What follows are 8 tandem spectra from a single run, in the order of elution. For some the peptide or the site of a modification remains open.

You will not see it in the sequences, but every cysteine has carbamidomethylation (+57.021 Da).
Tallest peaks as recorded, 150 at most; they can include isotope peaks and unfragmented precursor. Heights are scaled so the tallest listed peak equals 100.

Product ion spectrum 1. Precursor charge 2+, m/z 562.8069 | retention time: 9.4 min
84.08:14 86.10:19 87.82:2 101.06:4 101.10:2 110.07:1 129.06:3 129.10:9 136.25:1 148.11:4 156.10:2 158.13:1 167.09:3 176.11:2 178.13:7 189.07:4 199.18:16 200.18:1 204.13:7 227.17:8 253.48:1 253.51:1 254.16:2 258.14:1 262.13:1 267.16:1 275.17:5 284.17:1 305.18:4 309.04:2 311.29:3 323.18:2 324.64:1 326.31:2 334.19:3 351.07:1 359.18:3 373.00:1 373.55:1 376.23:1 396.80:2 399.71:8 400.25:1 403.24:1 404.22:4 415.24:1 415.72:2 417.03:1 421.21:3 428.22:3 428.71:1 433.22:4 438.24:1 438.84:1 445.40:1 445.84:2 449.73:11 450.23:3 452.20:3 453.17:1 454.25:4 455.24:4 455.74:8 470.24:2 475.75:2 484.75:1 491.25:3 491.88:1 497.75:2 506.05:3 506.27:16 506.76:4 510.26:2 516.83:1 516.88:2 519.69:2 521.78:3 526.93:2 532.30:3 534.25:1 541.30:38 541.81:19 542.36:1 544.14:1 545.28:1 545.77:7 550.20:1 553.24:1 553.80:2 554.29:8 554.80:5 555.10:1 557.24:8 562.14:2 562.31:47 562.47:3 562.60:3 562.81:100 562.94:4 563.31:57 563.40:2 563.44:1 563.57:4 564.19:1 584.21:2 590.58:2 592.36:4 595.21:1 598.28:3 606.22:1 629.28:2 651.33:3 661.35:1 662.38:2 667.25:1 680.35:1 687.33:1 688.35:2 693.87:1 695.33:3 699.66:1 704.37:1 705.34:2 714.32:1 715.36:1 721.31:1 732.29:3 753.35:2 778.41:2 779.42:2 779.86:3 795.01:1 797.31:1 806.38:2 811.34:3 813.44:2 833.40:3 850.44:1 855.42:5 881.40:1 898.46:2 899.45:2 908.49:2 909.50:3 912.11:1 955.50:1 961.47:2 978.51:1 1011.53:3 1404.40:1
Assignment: ILGHK(carb)EEQK
Conf.: 85%
Share of listed intensity explained: 34%
Source protein: Dehydrin ERD10 (L484_011671, W9RF95)
Peak annotations: 562.81 is precursor^2; 86.10 is L/I immonium; 199.18 is a(2); 506.27 is y(8)^2; 449.73 is y(7)^2; 129.10 is y(1)-18; 554.29 is precursor-17^2; 227.17 is b(2); 275.17 is y(2); 554.80 is precursor-17^2+i; 404.22 is y(3); 592.36 is b(5); 421.21 is y(6)^2; 1011.53 is y(8); 553.80 is precursor-18^2; 961.47 is b(8)-17; 497.75 is y(8)-17^2; 110.07 is H immonium; 704.37 is y(5); 200.18 is a(2)+i; 850.44 is b(7); 687.33 is y(5)-17; 978.51 is b(8); 881.40 is y(7)-17; 403.24 is b(4)-18

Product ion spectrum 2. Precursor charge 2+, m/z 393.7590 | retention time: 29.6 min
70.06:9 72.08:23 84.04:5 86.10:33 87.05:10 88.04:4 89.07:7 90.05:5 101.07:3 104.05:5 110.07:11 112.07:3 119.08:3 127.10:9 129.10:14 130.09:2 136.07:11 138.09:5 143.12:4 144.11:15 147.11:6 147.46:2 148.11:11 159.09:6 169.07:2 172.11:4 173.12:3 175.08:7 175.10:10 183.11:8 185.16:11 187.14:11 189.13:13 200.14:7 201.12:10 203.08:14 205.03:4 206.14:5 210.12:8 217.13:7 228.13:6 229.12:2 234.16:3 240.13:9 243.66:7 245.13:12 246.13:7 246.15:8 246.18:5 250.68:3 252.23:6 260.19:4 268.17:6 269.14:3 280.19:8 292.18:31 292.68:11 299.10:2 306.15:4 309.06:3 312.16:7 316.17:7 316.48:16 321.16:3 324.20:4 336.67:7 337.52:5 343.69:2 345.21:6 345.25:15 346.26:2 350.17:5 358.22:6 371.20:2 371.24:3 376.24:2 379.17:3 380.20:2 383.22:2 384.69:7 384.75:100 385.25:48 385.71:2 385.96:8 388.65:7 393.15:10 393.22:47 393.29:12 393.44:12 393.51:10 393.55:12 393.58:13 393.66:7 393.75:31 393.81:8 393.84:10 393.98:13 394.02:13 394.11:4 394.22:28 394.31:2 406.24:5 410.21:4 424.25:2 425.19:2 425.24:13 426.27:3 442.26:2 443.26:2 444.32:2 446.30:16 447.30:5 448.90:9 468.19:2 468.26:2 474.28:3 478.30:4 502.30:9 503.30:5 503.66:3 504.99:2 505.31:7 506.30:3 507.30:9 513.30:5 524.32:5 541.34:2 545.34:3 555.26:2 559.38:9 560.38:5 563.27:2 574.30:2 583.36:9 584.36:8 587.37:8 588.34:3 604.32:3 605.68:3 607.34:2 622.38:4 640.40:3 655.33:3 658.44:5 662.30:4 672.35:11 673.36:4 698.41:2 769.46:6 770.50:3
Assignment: QVLTVVK
Conf.: 60%
Alternative assignments: QVLSLVK, 20%
More than one peptide fits the precursor and some of the fragments.
Peak annotations (best match): 384.75 is precursor-18^2; 385.25 is precursor-18^2+i; 86.10 is L/I immonium; 72.08 is V immonium; 446.30 is y(4); 345.25 is y(3); 425.24 is b(4)-17; 559.38 is y(5); 280.19 is y(5)^2; 210.12 is b(2)-18; 200.14 is a(2); 228.13 is b(2); 147.11 is y(1); 84.04 is Q-17 immonium; 658.44 is y(6); 246.18 is y(2); 447.30 is y(4)+i; 524.32 is b(5)-17; 324.20 is b(3)-17; 622.38 is b(6)-18; 640.40 is b(6); 101.07 is a(1); 442.26 is b(4); 424.25 is b(4)-18; 130.09 is y(1)-17; 541.34 is b(5)

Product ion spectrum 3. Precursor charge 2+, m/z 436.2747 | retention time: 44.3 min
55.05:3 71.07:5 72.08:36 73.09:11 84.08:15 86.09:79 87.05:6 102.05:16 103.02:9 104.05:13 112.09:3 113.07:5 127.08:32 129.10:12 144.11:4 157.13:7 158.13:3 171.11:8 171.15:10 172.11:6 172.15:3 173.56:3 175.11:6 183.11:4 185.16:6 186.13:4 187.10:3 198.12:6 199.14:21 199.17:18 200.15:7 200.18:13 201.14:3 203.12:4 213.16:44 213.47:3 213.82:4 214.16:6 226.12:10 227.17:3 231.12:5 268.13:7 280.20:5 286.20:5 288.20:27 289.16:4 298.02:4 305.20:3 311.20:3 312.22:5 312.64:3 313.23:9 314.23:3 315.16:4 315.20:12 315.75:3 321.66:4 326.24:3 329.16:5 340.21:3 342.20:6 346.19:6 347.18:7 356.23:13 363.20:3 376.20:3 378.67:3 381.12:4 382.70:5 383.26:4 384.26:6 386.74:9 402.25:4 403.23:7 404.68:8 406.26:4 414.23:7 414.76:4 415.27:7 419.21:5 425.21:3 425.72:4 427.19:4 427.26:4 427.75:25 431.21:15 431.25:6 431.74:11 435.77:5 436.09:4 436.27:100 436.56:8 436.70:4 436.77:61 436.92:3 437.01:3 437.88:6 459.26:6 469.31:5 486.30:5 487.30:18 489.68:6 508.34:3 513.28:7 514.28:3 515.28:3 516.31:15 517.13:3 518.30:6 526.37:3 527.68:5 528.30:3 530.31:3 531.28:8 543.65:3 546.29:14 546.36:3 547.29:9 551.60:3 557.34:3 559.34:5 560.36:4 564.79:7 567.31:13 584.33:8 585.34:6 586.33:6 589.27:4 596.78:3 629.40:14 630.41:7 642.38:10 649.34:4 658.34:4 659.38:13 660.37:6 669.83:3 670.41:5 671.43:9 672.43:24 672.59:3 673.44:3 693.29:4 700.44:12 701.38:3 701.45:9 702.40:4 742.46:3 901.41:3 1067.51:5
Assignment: K(carb)ALIDIR
Conf.: 85%
Share of listed intensity explained: 33%
Source protein: Heat shock 70 kDa protein, mitochondrial (L484_014800, W9SKK5)
Peak annotations: 436.27 is precursor^2; 86.09 is L/I immonium; 436.77 is precursor^2+i; 288.20 is y(2); 427.75 is precursor-17^2; 516.31 is y(4); 629.40 is y(5); 567.31 is b(5)-17; 356.23 is b(3); 315.20 is y(5)^2; 700.44 is y(6); 226.12 is b(2)-17; 584.33 is b(5); 403.23 is y(3); 630.41 is y(5)+i; 342.20 is internal LID; 585.34 is b(5)+i; 469.31 is b(4); 427.26 is precursor-18^2; 112.09 is R-17 immonium; 340.21 is b(6)-18^2

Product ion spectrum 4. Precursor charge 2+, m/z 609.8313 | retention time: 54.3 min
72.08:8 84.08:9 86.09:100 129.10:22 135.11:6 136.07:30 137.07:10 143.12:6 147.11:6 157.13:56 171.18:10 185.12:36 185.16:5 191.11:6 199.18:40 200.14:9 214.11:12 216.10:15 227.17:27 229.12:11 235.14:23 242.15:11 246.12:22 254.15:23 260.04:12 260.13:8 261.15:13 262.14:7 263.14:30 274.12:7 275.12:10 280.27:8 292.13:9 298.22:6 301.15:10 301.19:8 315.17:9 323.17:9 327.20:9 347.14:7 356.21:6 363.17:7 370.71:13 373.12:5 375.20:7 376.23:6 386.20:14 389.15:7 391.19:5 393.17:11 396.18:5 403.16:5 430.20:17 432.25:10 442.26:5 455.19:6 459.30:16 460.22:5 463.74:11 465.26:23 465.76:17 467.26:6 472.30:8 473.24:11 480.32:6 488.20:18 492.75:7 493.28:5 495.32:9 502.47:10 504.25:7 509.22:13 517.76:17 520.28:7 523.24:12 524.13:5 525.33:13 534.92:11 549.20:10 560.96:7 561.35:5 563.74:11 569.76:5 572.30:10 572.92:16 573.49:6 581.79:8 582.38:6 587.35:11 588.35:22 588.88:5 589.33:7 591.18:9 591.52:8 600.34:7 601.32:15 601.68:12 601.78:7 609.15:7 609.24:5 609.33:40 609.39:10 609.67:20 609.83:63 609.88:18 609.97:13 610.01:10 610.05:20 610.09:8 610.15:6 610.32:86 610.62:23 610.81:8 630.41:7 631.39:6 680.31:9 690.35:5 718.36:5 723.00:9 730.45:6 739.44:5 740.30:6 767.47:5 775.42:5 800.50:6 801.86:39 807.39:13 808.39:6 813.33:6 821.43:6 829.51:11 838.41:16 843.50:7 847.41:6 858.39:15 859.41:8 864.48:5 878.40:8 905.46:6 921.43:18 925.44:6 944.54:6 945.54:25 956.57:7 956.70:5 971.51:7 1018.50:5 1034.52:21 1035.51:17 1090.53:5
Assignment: unknown

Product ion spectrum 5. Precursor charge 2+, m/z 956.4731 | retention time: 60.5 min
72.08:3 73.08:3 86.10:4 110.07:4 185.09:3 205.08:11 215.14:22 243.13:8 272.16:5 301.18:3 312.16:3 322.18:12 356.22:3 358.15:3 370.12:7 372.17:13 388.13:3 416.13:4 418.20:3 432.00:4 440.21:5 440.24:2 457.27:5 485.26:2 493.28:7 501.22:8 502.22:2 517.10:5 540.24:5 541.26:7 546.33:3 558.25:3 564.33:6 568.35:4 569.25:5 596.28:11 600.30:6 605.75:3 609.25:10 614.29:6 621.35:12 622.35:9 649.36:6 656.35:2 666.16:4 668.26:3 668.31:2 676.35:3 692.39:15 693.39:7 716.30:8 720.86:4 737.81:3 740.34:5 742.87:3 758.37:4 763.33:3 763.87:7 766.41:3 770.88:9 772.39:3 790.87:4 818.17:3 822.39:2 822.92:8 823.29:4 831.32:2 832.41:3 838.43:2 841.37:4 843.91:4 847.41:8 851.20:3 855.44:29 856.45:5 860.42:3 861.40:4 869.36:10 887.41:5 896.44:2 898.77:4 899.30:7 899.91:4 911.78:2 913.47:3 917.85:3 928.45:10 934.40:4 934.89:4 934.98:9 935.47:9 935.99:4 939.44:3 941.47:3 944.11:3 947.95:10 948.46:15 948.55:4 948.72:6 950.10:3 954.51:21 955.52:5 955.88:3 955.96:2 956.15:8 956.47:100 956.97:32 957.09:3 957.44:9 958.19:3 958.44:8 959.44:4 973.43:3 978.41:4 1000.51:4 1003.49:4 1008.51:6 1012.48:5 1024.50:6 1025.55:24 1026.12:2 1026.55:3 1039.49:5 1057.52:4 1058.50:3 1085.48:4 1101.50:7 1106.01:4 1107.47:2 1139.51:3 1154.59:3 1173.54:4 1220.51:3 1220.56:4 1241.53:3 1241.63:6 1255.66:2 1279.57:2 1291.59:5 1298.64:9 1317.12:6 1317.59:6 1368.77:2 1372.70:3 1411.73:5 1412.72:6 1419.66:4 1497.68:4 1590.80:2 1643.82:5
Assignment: IEEELGSEAVYAGAK(carb)FR
Conf.: 90%
Share of listed intensity explained: 48%
Source protein: phosphopyruvate hydratase (L484_003561, W9RDF9)
Peak annotations: 956.47 is precursor^2; 956.97 is precursor^2+i; 855.44 is y(7); 1025.55 is y(9); 215.14 is a(2); 954.51 is y(8); 948.46 is precursor-17^2+i; 692.39 is y(6); 372.17 is b(3); 322.18 is y(2); 621.35 is y(5); 947.95 is precursor-17^2; 1298.64 is y(12); 770.88 is y(14)^2; 243.13 is b(2); 501.22 is b(4); 493.28 is y(3); 693.39 is y(6)+i; 1241.63 is y(11); 614.29 is b(5); 1008.51 is y(9)-17; 564.33 is y(4); 955.52 is y(8)+i; 1039.49 is b(10)-18; 740.34 is b(7)-18; 887.41 is b(8); 856.45 is y(7)+i; 1291.59 is b(12); 1411.73 is y(13); 86.10 is L/I immonium; 1419.66 is b(14); 1057.52 is b(10); 1220.56 is b(11); 758.37 is b(7); 1154.59 is y(10); 860.42 is b(16)-18^2; 388.13 is internal EEE; 72.08 is V immonium; 1026.55 is y(9)+i

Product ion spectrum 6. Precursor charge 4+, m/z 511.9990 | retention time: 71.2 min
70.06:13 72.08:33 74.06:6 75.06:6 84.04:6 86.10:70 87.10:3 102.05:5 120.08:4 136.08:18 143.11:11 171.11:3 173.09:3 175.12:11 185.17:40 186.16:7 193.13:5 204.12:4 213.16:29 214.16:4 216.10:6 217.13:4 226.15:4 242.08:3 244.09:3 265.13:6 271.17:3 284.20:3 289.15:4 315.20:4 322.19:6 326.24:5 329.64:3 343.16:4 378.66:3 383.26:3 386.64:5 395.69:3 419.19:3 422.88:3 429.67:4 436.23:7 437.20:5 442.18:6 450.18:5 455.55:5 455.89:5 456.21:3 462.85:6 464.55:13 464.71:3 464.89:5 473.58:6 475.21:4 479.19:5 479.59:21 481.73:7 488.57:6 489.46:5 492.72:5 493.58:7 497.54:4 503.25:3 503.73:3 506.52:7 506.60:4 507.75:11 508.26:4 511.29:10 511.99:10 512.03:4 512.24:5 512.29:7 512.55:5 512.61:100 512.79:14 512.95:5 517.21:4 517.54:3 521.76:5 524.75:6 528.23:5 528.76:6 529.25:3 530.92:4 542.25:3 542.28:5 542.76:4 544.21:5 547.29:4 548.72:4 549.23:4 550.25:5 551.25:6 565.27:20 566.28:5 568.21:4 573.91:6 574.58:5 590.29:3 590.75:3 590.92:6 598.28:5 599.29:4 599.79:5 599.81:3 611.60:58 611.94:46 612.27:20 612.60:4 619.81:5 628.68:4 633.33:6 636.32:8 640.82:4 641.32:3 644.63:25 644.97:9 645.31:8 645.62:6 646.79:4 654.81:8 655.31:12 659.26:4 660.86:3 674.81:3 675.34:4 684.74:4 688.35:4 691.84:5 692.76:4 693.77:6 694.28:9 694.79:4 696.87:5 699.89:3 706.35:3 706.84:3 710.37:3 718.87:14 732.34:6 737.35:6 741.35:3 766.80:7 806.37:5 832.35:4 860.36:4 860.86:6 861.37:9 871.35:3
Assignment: IVIGLYGDDVPQTAENFR + a calcium ion in place of two protons (+37.947 Da) (site open)
Conf.: 90%
Source protein: Peptidyl-prolyl cis-trans isomerase (L484_017475, W9QW97)
Peak annotations: 86.10 is L/I immonium; 185.17 is a(2); 72.08 is V immonium; 213.16 is b(2); 565.27 is y(4); 136.08 is Y immonium; 70.06 is P immonium; 507.75 is precursor-17^4; 175.12 is y(1); 511.99 is precursor^4; 861.37 is y(15)^2+2i; 694.28 is y(12)^2+i; 636.32 is y(5); 436.23 is y(3); 766.80 is y(13)-17^2; 481.73 is y(8)^2; 84.04 is E-18 immonium; 693.77 is y(12)^2; 737.35 is y(6); 322.19 is y(2); 74.06 is T immonium; 860.86 is y(15)^2+i; 102.05 is E immonium; 326.24 is b(3); 566.28 is y(4)+i; 512.24 is precursor^4+i; 120.08 is F immonium; 860.36 is y(15)^2; 383.26 is b(4); 87.10 is L/I immonium+i

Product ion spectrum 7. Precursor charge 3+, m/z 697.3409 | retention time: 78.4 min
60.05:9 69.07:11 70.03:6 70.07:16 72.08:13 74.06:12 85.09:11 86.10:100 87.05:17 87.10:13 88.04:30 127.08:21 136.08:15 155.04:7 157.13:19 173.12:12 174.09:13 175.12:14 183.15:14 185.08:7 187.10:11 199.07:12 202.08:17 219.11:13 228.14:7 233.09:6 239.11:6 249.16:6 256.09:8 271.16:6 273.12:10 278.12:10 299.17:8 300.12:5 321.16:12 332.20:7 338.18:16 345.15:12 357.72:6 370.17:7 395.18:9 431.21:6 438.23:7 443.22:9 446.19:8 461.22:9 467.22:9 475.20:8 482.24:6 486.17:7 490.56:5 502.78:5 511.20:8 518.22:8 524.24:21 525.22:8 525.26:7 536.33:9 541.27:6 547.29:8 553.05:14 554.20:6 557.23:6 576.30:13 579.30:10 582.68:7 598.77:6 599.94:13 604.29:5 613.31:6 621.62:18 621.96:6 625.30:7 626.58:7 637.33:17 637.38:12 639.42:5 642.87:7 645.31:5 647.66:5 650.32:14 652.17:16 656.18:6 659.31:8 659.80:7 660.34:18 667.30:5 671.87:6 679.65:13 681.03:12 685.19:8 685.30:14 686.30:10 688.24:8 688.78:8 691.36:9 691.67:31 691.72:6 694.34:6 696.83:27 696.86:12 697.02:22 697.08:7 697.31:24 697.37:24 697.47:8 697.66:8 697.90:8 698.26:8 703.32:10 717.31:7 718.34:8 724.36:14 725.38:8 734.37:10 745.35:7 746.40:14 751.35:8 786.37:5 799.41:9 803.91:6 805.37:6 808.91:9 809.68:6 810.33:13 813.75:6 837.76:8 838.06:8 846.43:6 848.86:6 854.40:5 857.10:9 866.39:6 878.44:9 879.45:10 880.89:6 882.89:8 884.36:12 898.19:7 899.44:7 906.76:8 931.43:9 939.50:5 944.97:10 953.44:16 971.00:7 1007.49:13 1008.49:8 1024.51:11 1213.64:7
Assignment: NSADTTIYSIEK(carb)SLGEYR
Conf.: 90%
Share of listed intensity explained: 28%
Source protein: Heat shock 70 kDa protein, mitochondrial (L484_014800, W9SKK5)
Peak annotations: 86.10 is L/I immonium; 691.67 is precursor-17^3; 524.24 is y(4); 202.08 is b(2); 637.33 is y(5); 87.05 is a(1); 338.18 is y(2); 953.44 is b(9); 136.08 is Y immonium; 175.12 is y(1); 724.36 is y(6); 1007.49 is y(8)-17; 174.09 is a(2); 321.16 is y(2)-17; 74.06 is T immonium; 1024.51 is y(8); 944.97 is y(16)^2; 273.12 is b(3); 703.32 is b(7); 878.44 is y(7)-17; 467.22 is y(3); 60.05 is S immonium; 718.34 is b(13)-18^2; 1008.49 is y(8)-17+i; 256.09 is b(3)-17; 694.34 is y(11)^2; 866.39 is b(8); 431.21 is internal DTTI; 604.29 is y(10)-17^2

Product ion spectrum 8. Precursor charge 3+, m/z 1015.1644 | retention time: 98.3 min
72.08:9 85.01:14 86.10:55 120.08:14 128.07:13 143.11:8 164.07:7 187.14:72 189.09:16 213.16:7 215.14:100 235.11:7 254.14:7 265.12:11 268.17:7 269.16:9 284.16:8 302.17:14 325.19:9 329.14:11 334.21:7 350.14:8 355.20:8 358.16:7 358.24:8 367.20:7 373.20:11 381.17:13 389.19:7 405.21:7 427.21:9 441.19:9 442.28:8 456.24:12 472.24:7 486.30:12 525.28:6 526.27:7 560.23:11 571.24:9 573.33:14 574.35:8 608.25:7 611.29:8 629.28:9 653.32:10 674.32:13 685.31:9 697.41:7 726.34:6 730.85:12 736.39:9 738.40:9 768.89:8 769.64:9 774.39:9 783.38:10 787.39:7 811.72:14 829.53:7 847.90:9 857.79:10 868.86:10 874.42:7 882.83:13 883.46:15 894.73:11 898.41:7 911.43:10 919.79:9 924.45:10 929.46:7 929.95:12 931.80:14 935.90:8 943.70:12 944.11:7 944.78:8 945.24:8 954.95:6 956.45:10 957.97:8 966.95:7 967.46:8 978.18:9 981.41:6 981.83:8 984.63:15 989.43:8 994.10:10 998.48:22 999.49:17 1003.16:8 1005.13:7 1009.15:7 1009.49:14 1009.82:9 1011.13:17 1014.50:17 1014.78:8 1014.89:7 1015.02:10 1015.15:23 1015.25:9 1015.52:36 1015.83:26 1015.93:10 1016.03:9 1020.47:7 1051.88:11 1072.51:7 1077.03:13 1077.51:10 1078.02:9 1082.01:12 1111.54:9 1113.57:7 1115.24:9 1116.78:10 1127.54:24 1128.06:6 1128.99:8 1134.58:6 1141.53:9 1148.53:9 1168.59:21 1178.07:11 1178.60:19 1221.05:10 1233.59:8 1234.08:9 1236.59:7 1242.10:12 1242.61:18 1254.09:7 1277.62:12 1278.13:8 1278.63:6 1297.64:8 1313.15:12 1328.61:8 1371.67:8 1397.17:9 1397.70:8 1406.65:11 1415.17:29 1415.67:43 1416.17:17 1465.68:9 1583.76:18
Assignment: TLSSTAQTTIEIDSLYEGIDFYSPITR with a sodium ion in place of a proton (+21.982 Da); the site is not settled
Conf.: 90%
Source protein: Heat shock 70 kDa protein 4 (L484_026318, W9R8D4)
Peak annotations: 215.14 is b(2); 187.14 is a(2); 86.10 is L/I immonium; 1415.67 is y(25)^2+i; 1415.17 is y(25)^2; 1127.54 is y(19)^2; 998.48 is y(8); 1168.59 is y(10); 1583.76 is b(15); 1242.61 is y(21)^2+i; 999.49 is y(8)+i; 1416.17 is y(25)^2+2i; 883.46 is y(7); 120.08 is F immonium; 302.17 is b(3); 1009.49 is precursor-17^3; 573.33 is y(5); 1077.03 is y(18)^2; 486.30 is y(4); 1242.10 is y(21)^2; 730.85 is y(12)^2; 1277.62 is y(22)^2; 1406.65 is y(25)-17^2; 1178.07 is y(20)^2; 1009.82 is precursor-17^3+i; 736.39 is y(6); 1234.08 is y(21)-17^2+i; 1371.67 is y(24)^2; 1297.64 is y(11); 284.16 is b(3)-18; 1233.59 is y(21)-17^2; 1278.13 is y(22)^2+i; 874.42 is b(9)-17; 472.24 is b(5)-18; 787.39 is y(13)^2; 1009.15 is precursor-18^3; 1020.47 is y(17)^2; 1278.63 is y(22)^2+2i

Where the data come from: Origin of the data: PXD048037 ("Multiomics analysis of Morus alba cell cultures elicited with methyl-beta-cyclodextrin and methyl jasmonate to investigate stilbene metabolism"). Sample source (organism): Morus alba. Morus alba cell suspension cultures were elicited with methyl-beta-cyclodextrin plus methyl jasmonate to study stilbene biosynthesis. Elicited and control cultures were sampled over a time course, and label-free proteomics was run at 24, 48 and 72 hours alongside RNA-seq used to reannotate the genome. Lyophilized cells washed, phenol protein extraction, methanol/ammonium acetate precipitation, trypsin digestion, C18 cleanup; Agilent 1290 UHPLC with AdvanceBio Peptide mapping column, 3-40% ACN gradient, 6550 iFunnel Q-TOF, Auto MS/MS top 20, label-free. Conditions of this sample: material: suspension culture cells; extract: total protein, phenol extraction, tryptic digest. Proteins were cut into peptides with trypsin. The instrument was 6550 iFunnel Q-TOF LC/MS, and the fragmentation method was CID.